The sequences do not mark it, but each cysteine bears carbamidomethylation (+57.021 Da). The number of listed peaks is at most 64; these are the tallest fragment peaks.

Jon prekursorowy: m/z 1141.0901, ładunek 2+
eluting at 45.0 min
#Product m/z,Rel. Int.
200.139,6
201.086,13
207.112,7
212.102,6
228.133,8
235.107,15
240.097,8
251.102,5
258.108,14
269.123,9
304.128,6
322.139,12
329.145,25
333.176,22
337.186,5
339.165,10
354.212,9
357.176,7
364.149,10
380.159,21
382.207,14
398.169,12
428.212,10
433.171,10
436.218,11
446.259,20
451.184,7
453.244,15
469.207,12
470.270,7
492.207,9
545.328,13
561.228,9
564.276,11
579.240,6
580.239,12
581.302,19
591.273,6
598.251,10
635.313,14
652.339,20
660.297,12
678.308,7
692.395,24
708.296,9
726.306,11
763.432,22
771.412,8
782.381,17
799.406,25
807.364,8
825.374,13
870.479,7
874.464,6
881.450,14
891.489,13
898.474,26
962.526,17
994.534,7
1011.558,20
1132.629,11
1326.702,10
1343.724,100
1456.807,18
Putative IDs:
  FSYAEQVIPNGLAQAFVIGEK (99%)
Mods: none; Chemical formula: C106H161N25O31; Calculated monoisotopic mass: 2280.1790 Da; Precursor mass error: -5.9 ppm; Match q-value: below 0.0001; Protein: Glucose-1-phosphate thymidylyltransferase (Fjoh_0331, A5FN46); Measured neutral mass: 2280.166 Da; Residues whose order the peaks leave open: F1-S2, P9-N10, G11-L12, G19-K21
Fragment matches:
1343.72  y13
898.47  y17-NH3(2+)
329.15  int(AEQ)
692.40  y6
763.43  y7
333.18  y3
380.16  b3-H2O
446.26  y4
581.30  int(PNGLAQ)
1456.81  y14
962.53  y9
453.24  int(PNGLA)
235.11  b2
258.11  int(EQ)
382.21  int(IPNG)
545.33  y5
201.09  int(AE)
891.49  y8
825.37  b7
469.21  b4
398.17  b3
580.24  b5-H2O
322.14  int(SYA)
726.31  b6
1132.63  y11
428.21  int(AEQV)
1326.70  y13-NH3
339.17  int(EQV-H2O)
598.25  b5
364.15  int(YAE)
492.21  int(YAEQ)
269.12  int(PNG)
708.30  b6-H2O
240.10  int(EQ-H2O)
807.36  b7-H2O
228.13  int(QV)
357.18  int(EQV)
207.11  a2
304.13  int(SYA-H2O)
874.46  y8-NH3
212.10  int(PN)
200.14  int(QV-CO)
251.10  int(SY)

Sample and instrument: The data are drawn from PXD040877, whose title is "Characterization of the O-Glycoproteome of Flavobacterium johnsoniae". The biological source of the sample is Flavobacterium johnsoniae UW101. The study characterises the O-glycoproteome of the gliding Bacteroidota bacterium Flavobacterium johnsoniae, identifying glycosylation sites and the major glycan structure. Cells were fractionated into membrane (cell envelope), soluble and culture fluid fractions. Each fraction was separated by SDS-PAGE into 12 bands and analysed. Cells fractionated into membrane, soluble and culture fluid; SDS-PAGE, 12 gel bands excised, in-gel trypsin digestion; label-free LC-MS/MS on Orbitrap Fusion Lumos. Sample details: strain: UW101; material: soluble fraction; extract: SDS-PAGE gel bands, trypsin digest. Protein digestion was performed with trypsin. The instrument in this experiment was Orbitrap Fusion Lumos.